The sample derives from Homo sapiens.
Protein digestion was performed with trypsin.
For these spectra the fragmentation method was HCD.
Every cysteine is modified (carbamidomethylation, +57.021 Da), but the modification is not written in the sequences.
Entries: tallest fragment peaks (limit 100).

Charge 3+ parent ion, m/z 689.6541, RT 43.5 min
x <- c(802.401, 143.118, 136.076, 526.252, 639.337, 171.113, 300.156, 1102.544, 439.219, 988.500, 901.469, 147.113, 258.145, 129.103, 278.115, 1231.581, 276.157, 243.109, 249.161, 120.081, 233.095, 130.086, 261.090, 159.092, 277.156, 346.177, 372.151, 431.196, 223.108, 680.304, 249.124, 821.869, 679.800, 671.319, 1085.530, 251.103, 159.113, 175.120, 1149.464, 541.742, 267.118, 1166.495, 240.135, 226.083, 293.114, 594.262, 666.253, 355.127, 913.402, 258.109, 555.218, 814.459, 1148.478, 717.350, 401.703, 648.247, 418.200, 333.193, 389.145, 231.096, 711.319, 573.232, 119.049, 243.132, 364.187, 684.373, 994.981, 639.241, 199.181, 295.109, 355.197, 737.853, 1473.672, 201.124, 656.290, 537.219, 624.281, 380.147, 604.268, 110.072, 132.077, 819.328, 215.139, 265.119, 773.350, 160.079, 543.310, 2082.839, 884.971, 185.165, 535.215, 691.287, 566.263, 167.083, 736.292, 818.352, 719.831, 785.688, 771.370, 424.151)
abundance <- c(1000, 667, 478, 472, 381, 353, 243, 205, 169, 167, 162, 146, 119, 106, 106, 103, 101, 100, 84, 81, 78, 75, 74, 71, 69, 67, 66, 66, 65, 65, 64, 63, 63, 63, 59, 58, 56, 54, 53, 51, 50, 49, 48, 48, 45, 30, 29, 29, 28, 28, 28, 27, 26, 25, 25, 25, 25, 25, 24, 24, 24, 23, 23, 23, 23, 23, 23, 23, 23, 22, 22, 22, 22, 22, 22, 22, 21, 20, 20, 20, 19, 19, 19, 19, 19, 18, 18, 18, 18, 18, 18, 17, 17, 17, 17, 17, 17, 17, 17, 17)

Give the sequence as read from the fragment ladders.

The neutral mass of the precursor (m/z 689.6541, 3+) is 2065.940 Da.

y series | from C-terminus | start H2O + H+ (19.018):
y1 147.113: +128.095 = K
y2 276.157: +129.044 = E
y3 439.219: +163.062 = Y
y4 526.252: +87.033 = S
y5 639.337: +113.085 = L/I
y6 802.401: +163.064 = Y
y7 901.469: +99.068 = V
y8 988.500: +87.031 = S
y9 1102.544: +114.044 = N
y10 1231.581: +129.037 = E
Remainder from the last y ion to MH+: 835.37 = a stretch of undetermined residues

b ladder as read from the N-terminus, with a proton (1.007) as the base:
b2 171.113: +170.106 = a gap consistent with A + V, or G + L/I
b3 300.156: +129.043 = E
b4 431.196: +131.040 = M
b5 594.262: +163.066 = Y

Given the precursor mass, the b ion at 594.262 and the y ion at 1231.581 break bonds that are 242.11 apart: a gap consistent with E + L/I, or N + Q

Partial sequence: {170.106}EMY{242.11}ENSVYLSYEK. Mass does not tell L from I, so L stands for either.

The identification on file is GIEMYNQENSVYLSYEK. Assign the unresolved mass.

170.106 = GI (calculated 170.106)
242.11 = NQ (calculated 242.102)
Calculated mass 2065.930 Da; observed 2065.940 Da.

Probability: 99%
Annotated peaks:
147.113,y1
276.157,y2
439.219,y3
526.252,y4
639.337,y5
802.401,y6
401.703,y6++
901.469,y7
988.500,y8
1102.544,y9
1231.581,y10
171.113,b2
300.156,b3
431.196,b4
594.262,b5
129.103,y1-H2O
130.086,y1-NH3
258.145,y2-H2O
671.319,y11-H2O++
818.352,b7-H2O
1148.478,b10-H2O
1149.464,b10-NH3
143.118,a2
566.263,a5
201.124,LS internal
215.139,IE-CO internal
223.108,SY-CO internal
233.095,EM-CO internal
243.109,NQ internal
243.132,IE internal
249.161,YL-CO internal
251.103,SY internal
258.109,QE internal
261.090,EM internal
265.119,YE-CO internal
277.156,YL internal
278.115,YN internal
293.114,YE internal
346.177,YLS-H2O internal
364.187,YLS internal
372.151,NQE internal
380.147,SYE internal
535.215,YNQE internal
136.076,immonium Y